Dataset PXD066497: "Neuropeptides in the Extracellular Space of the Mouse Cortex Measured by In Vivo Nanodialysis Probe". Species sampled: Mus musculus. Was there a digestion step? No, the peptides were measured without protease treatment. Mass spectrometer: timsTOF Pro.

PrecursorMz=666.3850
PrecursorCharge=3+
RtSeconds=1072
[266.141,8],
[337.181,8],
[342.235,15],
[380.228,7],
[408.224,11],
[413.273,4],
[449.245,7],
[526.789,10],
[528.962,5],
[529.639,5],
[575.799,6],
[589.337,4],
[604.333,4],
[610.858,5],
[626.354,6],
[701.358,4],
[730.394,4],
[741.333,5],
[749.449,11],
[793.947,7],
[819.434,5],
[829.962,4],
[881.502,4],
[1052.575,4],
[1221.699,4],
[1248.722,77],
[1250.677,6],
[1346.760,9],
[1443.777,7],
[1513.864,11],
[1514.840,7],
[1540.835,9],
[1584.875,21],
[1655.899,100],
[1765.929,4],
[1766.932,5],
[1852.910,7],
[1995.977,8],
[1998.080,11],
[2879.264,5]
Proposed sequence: ERKPAAGLSAAPVPPAAAPLL
Est. probability: 0.90
Competing matches: none
Intensity explained: 37%
Bonds covered: 4 of 20
Observed mass: 1996.133 Da
Explained peaks: b18 (1655.899), b17 (1584.875), y3 (342.235), y8 (749.449), b11 2+ (526.789), y4 (413.273), b11 (1052.575)